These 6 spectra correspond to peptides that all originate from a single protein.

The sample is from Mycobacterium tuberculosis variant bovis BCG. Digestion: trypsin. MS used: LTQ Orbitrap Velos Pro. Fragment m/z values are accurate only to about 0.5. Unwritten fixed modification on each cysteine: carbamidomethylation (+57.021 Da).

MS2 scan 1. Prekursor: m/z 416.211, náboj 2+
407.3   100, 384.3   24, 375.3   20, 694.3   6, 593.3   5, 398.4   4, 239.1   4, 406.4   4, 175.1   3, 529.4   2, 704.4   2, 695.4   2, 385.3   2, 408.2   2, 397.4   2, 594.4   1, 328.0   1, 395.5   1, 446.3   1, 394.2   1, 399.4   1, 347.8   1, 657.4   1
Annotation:
| m/z | ion |
|---|---|
| 407.3 | precursor-H2O++ |
| 694.3 | y6 |
| 593.3 | y5 |
| 239.1 | b2 |
| 175.1 | y1 |
| 695.4 | y6 M+1 |
| 594.4 | y5 M+1 |
Interpretation: HTM(ox)TVAR (almost certain)

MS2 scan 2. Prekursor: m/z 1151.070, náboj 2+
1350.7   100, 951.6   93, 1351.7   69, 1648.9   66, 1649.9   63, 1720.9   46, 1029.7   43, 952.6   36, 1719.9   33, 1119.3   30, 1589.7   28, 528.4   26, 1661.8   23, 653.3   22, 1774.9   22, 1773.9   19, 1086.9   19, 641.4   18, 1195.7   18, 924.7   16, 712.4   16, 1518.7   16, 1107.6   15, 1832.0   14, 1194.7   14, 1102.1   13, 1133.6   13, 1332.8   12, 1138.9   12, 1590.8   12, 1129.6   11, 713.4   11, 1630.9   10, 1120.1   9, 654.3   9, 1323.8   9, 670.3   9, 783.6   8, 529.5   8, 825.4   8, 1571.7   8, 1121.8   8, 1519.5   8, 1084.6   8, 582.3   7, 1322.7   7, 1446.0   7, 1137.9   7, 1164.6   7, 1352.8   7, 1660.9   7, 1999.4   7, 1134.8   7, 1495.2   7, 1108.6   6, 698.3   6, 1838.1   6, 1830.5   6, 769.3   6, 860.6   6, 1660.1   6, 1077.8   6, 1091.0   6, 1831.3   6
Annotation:
| m/z | ion |
|---|---|
| 1350.7 | b13 |
| 951.6 | y10 |
| 1351.7 | b13 M+1 |
| 1648.9 | y17 |
| 1649.9 | y17 M+1 |
| 1029.7 | y21++ |
| 952.6 | y10 M+1 |
| 1719.9 | y18 |
| 1589.7 | b16 |
| 528.4 | y5 |
| 653.3 | b6 |
| 1774.9 | b18 M+1 |
| 1773.9 | b18 |
| 641.4 | y6 |
| 924.7 | y19++ |
| 712.4 | y7 |
| 1518.7 | b15 |
| 1107.6 | b11 |
| 1194.7 | y12 |
| 1590.8 | b16 M+1 |
| 1630.9 | y17-H2O |
| 654.3 | b6 M+1 |
| 783.6 | y8 |
| 529.5 | y5 M+1 |
| 1571.7 | b16-H2O |
| 1519.5 | b15 M+1 |
| 582.3 | b5 |
| 1164.6 | b12 |
| 1660.9 | b17 |
| 1108.6 | b11 M+1 |
| 860.6 | y18++ |
| 1077.8 | y22-H2O++ |
Interpretation: (ac)-SNPIQAPDGGQGWPAAALGPAQR (almost certain)

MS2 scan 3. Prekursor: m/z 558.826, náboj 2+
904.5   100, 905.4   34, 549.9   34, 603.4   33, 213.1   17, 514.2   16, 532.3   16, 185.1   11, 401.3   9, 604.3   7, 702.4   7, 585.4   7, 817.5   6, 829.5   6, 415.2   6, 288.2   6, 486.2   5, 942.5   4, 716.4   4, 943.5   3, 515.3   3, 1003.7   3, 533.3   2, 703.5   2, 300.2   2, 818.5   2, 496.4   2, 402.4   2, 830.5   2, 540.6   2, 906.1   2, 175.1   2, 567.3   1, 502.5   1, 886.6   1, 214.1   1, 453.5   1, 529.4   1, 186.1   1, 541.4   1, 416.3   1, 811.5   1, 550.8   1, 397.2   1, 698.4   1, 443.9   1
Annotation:
| m/z | ion |
|---|---|
| 904.5 | y8 |
| 905.4 | y8 M+1 |
| 549.9 | precursor-H2O++ |
| 603.4 | y5 |
| 213.1 | b2 |
| 514.2 | b5 |
| 532.3 | y4 |
| 185.1 | a2 |
| 401.3 | y3 |
| 604.3 | y5 M+1 |
| 702.4 | y6 |
| 817.5 | y7 |
| 829.5 | b8 |
| 415.2 | b4 |
| 288.2 | y2 |
| 486.2 | a5 |
| 942.5 | b9 |
| 716.4 | b7 |
| 943.5 | b9 M+1 |
| 1003.7 | y9 |
| 533.3 | y4 M+1 |
| 703.5 | y6 M+1 |
| 300.2 | b3 |
| 818.5 | y7 M+1 |
| 402.4 | y3 M+1 |
| 830.5 | b8 M+1 |
| 175.1 | y1 |
| 416.3 | b4 M+1 |
Interpretation: IVSDVAMILR (almost certain)

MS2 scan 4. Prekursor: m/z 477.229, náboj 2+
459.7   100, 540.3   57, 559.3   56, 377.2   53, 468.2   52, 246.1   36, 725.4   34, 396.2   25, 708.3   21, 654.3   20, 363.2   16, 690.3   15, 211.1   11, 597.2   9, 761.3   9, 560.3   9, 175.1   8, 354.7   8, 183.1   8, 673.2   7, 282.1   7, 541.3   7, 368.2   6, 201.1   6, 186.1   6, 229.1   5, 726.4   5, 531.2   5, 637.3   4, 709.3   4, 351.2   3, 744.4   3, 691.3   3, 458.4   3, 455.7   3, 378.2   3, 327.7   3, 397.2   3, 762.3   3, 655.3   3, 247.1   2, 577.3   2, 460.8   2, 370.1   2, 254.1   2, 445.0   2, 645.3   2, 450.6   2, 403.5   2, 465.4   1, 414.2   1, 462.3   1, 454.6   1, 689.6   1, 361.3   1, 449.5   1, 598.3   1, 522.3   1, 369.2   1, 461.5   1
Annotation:
| m/z | ion |
|---|---|
| 540.3 | y4 |
| 559.3 | b5-H2O |
| 377.2 | y3 |
| 468.2 | precursor-H2O++ |
| 246.1 | y2 |
| 725.4 | y6 |
| 396.2 | b4-H2O |
| 708.3 | b6 |
| 654.3 | y5 |
| 363.2 | y6++ |
| 690.3 | b6-H2O |
| 211.1 | b2-H2O |
| 761.3 | b7-H2O |
| 175.1 | y1 |
| 282.1 | b3-H2O |
| 541.3 | y4 M+1 |
| 201.1 | a2 |
| 726.4 | y6 M+1 |
| 637.3 | y5-NH3 |
| 709.3 | b6 M+1 |
| 378.2 | y3 M+1 |
| 327.7 | y5++ |
| 655.3 | y5 M+1 |
| 577.3 | b5 |
| 414.2 | b4 |
Interpretation: EVANYMAR (almost certain)

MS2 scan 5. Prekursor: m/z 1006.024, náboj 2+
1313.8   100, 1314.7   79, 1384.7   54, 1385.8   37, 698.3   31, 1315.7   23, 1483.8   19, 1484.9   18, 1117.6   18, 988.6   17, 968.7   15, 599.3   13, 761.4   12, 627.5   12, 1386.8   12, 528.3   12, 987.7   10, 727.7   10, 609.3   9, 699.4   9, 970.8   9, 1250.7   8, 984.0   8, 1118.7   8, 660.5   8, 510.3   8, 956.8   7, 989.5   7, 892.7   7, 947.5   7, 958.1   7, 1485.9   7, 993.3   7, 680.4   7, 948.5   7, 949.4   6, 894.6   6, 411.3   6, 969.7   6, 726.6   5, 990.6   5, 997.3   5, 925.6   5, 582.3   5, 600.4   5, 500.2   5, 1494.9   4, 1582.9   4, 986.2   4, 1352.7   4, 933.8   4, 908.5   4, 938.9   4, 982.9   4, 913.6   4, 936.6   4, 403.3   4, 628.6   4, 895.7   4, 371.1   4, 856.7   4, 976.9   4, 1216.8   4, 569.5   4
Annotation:
| m/z | ion |
|---|---|
| 1313.8 | y12 |
| 1314.7 | y12 M+1 |
| 1384.7 | y13 |
| 1385.8 | y13 M+1 |
| 698.3 | b7 |
| 1483.8 | y14 |
| 1484.9 | y14 M+1 |
| 1117.6 | y10 |
| 599.3 | a6 |
| 761.4 | y7 |
| 627.5 | b6 |
| 528.3 | b5 |
| 609.3 | b6-H2O |
| 699.4 | b7 M+1 |
| 1250.7 | b12 |
| 1118.7 | y10 M+1 |
| 660.5 | y6 |
| 510.3 | b5-H2O |
| 947.5 | y8 |
| 680.4 | b7-H2O |
| 894.6 | b9 |
| 411.3 | b4-H2O |
| 1582.9 | y15 |
| 403.3 | y3 |
| 628.6 | b6 M+1 |
| 895.7 | b9 M+1 |
| 856.7 | y16++ |
| 1216.8 | y11 |
Interpretation: EVAEVVAPVLGWTAADIDR (almost certain)

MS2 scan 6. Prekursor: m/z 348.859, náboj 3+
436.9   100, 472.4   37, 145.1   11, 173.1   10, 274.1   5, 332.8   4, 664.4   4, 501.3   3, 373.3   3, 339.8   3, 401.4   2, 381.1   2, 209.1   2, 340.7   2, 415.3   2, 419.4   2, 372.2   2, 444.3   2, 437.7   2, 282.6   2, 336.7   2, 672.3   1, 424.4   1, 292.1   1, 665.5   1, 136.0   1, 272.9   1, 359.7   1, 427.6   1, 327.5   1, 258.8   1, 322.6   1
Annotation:
| m/z | ion |
|---|---|
| 436.9 | y8++ |
| 472.4 | y9++ |
| 145.1 | a2 |
| 173.1 | b2 |
| 274.1 | y2 |
| 332.8 | y6++ |
| 664.4 | y6 |
| 501.3 | y5 |
| 373.3 | y3 |
| 401.4 | y7++ |
| 381.1 | b4 |
| 444.3 | y4 |
| 672.3 | b7 |
| 665.5 | y6 M+1 |
Interpretation: TAAHYGAVVR (almost certain)

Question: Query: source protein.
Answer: Glycerol-3-phosphate dehydrogenase 2 (glpD2, P9WN79).

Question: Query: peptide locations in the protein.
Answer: SNPIQAPDGGQGWPAAALGPAQR (2-24), HTMTVAR (189-195), TAAHYGAVVR (196-205), IVSDVAMILR (279-288), EVAEVVAPVLGWTAADIDR (522-540), EVANYMAR (541-548).

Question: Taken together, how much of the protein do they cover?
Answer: Of the 585 residues in the protein, the peptides cover 77, or 13%.